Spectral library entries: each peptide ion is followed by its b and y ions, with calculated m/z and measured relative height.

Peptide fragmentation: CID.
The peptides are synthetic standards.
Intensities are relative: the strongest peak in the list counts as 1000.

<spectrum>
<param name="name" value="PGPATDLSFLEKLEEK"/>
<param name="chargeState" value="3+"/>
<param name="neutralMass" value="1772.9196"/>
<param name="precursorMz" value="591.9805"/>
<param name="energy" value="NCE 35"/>
<mzs>810.430 838.941 726.385 749.893 618.348 761.904 775.420 518.282 518.290 276.155 675.861 539.246 886.430 646.377 323.171 323.692 888.504 1128.557 814.414 444.755 739.362 561.806 685.372 999.515 652.330 1035.572 1122.604 405.198 252.134 424.219 1235.688 388.213 1350.715 1522.800 1369.736 203.103</mzs>
<intensities>1000 810 237 202 152 133 96 82 82 79 74 72 47 45 42 42 42 39 37 36 34 32 32 29 20 18 17 16 10 10 9 6 5 2 1 1</intensities>
<ion>"y14++" "y15++" "y12++" "b14++" "y10++" "y13++" "y6" "y4" "y8++" "y2" "y11++" "b6" "b9" "y5" "b4" "y5++" "y7" "b11" "b15++" "y7++" "b8" "y9++" "b13++" "b10" "b7" "y8" "y9" "y3" "b3" "b5" "y10" "y6++" "y11" "y13" "b13" "y3++"</ion>
</spectrum>

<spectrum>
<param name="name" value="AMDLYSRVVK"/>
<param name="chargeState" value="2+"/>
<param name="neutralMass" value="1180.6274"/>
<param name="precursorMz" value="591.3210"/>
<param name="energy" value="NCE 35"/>
<mzs>1035.529 490.282 751.446 936.461 345.250 555.802 318.112 432.769 979.557 246.181 864.530 837.392 518.268 501.351 376.227 431.196 419.200 203.085 681.291 594.259 1110.598</mzs>
<intensities>1000 875 689 657 580 540 502 485 410 397 316 291 283 157 139 110 92 88 63 45 28</intensities>
<ion>"b9" "y8++" "y6" "b8" "y3" "y9++" "b3" "y7++" "y8" "y2" "y7" "b7" "b9++" "y4" "y6++" "b4" "b7++" "b2" "b6" "b5" "y9"</ion>
</spectrum>

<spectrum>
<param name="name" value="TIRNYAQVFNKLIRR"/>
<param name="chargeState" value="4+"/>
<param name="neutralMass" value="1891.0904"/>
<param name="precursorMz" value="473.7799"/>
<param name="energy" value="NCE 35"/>
<mzs>523.335 587.364 704.415 557.388 559.994 622.883 648.346 719.383 360.195 424.225 597.688 349.226 400.267 391.912 847.442 175.119 415.591 324.677 343.245 316.203 371.240 485.283 573.334 243.145 444.304 547.293 215.139 229.166 279.198 668.362 331.220 604.315 799.526 946.510 946.594 685.483 761.436 521.300 483.605 186.124 186.468 724.904 166.114 473.759 473.801 222.656 781.446 267.180 859.497 1207.622 839.487 469.945</mzs>
<intensities>1000 897 644 521 450 130 110 108 107 103 82 78 77 75 65 64 63 56 55 48 41 39 38 34 33 31 20 14 14 12 9 9 7 7 7 7 6 5 4 3 3 2 2 2 2 2 1 1 1 1 1 1</intensities>
<ion>"y8++" "y9++" "y11++" "y4" "y13+++" "y10++" "b5" "b6" "b6++" "b7++" "y14+++" "y8+++" "y6++" "y9+++" "b7" "y1" "y10+++" "b5++" "y5++" "y7+++" "b3" "b4" "b14+++" "b4++" "y3" "b9++" "b2" "y5+++" "y4++" "b11++" "y2" "b10++" "y6" "b8" "y7" "y5" "y12++" "b13+++" "b12+++" "b3++" "y4+++" "b12++" "y2++" "b8++" "y7++" "y3++" "b13++" "y6+++" "b14++" "b10" "y13++" "y11+++"</ion>
</spectrum>

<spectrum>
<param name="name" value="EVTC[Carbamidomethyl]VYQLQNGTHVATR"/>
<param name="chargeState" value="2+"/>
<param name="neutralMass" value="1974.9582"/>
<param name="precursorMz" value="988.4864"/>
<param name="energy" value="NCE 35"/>
<mzs>855.443 1387.708 1096.586 874.431 1224.644 741.400 583.331 1629.769 347.204 446.272 684.379 1530.701 589.265 694.357 823.907 923.965 743.892 752.328 1486.776 1700.806 1235.573 880.387 1121.530 490.197 1801.854 1393.642 993.471 428.225 901.431 765.854 983.502 1292.594 492.254 1747.854 276.167</mzs>
<intensities>1000 983 930 846 735 637 561 485 429 283 251 214 208 196 178 166 156 153 138 125 115 110 100 74 69 68 58 46 45 44 41 36 22 16 7</intensities>
<ion>"y8" "y12" "y10" "y15++" "y11" "y7" "y5" "b14" "y3" "y4" "y6" "b13" "b5" "y12++" "y14++" "y16++" "y13++" "b6" "y13" "b15" "b10" "b7" "b9" "b4" "b16" "b12" "b8" "y8++" "b16++" "b13++" "y9" "b11" "y9++" "y15" "y2"</ion>
</spectrum>

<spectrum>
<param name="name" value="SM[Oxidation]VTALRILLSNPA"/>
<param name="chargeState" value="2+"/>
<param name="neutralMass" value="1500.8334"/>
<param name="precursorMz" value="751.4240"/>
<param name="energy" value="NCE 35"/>
<mzs>1114.665 1001.581 706.900 1315.740 1201.697 501.267 501.294 658.374 388.183 388.210 888.497 301.151 601.352 557.836 634.390 883.536 727.435 619.312 614.351 775.413 996.620 534.332 1067.657 1168.705 506.228 435.191 442.272 1267.773 334.143 235.075</mzs>
<intensities>1000 953 895 731 544 424 424 401 269 269 185 181 153 151 127 122 109 105 101 86 81 65 48 33 33 27 19 18 11 7</intensities>
<ion>"b10" "b9" "b13++" "b12" "b11" "y5" "b9++" "b12++" "y4" "b7++" "b8" "y3" "b11++" "b10++" "y12++" "y8" "y7" "b6" "y6" "b7" "y9" "y10++" "y10" "y11" "b5" "b4" "y8++" "y12" "b3" "b2"</ion>
</spectrum>

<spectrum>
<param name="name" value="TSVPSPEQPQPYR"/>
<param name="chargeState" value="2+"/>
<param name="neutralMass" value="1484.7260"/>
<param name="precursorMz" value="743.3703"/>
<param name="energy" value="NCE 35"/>
<mzs>599.796 649.330 1198.585 507.754 660.346 1014.500 435.235 1051.505 826.394 788.405 1101.532 551.270 472.240 698.336 1311.622 288.155 917.448 692.846 563.294 385.208 1297.654 338.182 923.447 1148.558 394.706 569.293 1384.686</mzs>
<intensities>1000 135 122 95 82 78 39 23 22 19 17 8 6 6 6 6 4 2 2 2 1 1 1 1 1 1 1</intensities>
<ion>"y10++" "y11++" "y10" "y8++" "y5" "y8" "y3" "b10" "b8" "y6" "y9" "y9++" "b5" "b7" "b12" "b3" "y7" "y12++" "y4" "b4" "y11" "y2" "b9" "b11" "y6++" "b6" "y12"</ion>
</spectrum>

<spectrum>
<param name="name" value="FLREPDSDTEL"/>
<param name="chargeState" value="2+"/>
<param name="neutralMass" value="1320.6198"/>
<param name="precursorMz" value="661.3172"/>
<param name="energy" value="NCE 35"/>
<mzs>595.770 587.783 1061.475 1061.490 960.442 546.303 643.356 531.241 531.249 417.261 758.383 776.331 1190.532 845.415 905.373 261.145 261.160 480.725 564.251 362.192 477.219 1174.559 423.211 379.695 679.278 322.182</mzs>
<intensities>1000 251 205 205 146 138 123 112 112 111 92 70 52 45 40 34 34 33 27 25 7 4 2 2 1 1</intensities>
<ion>"b10++" "y10++" "y9" "b9" "b8" "b4" "b5" "y9++" "b9++" "b3" "b6" "y7" "b10" "b7" "y8" "y2" "b2" "b8++" "y5" "y3" "y4" "y10" "b7++" "b6++" "y6" "b5++"</ion>
</spectrum>

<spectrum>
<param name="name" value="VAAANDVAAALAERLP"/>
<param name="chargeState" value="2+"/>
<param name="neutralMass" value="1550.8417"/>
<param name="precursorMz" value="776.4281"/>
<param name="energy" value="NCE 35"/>
<mzs>718.896 662.354 585.336 911.531 967.521 698.420 514.298 1323.702 840.494 1038.558 854.437 1436.786 385.256 1167.600 542.257 1010.599 641.325 712.362 655.857 1125.626 783.400 1239.669 769.457 229.155 427.230 563.317 313.187 1310.706 242.150 456.269 1381.743 620.338 691.375 1452.781</mzs>
<intensities>1000 886 179 128 127 102 98 88 84 66 62 59 58 50 47 45 39 37 31 29 25 24 17 9 8 8 7 7 6 4 4 3 2 1</intensities>
<ion>"b15++" "b14++" "y5" "y9" "b11" "y6" "y4" "b14" "y8" "b12" "b10" "b15" "y3" "b13" "b6" "y10" "b7" "b8" "y13++" "y11" "b9" "y12" "y7" "y2" "b5" "y11++" "b4" "y13" "b3" "y9++" "y14" "y12++" "y14++" "y15"</ion>
</spectrum>